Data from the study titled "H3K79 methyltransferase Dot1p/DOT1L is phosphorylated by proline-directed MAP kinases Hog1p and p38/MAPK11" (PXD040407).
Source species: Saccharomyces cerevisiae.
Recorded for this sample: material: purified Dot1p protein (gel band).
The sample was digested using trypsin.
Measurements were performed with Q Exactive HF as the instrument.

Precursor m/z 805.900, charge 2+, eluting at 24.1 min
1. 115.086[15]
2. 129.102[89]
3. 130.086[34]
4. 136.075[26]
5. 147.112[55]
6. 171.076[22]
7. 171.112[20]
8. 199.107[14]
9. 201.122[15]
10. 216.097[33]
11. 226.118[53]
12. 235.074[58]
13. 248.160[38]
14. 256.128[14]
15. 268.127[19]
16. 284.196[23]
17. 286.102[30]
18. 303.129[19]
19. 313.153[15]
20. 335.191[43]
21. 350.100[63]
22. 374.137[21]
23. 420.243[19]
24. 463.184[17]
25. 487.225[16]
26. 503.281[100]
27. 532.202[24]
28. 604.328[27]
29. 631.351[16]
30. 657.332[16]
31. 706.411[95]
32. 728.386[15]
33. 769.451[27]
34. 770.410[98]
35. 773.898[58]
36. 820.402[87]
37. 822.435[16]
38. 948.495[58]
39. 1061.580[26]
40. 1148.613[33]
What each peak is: y1-H2O at 129.102, y1-NH3 at 130.086, y1 at 147.112, b2-CH4SO at 171.076, internal TP-CO at 171.112, internal TP at 199.107, internal LS at 201.122, b2 at 235.074, y2 at 248.160, internal PAS at 256.128, b3-CH4SO at 286.102, y3 at 335.191, b3 at 350.100, b4 at 463.184, y5 at 503.281, b5-H2O at 532.202, y6 at 604.328, y12^2 at 631.351, prec-CH4SO^2 at 773.898, y8 at 820.402, y9 at 948.495, y10 at 1061.580, y11 at 1148.613
Assignment: M[Oxidation]SDLSLKSETPASTK
ID confidence: 99%
Formula: C66H115N17O27S
Theoretical neutral mass: 1609.7869 Da
Intensity explained: 64%
Bond coverage: 11 of 14
Source protein: Serine/threonine-protein kinase PTK2/STK2 (PTK2, P47116)
Location: 751-765
Protein's organism: Saccharomyces cerevisiae
Order not fixed by the main ion series: M1-S2, S8-E9, P11-A12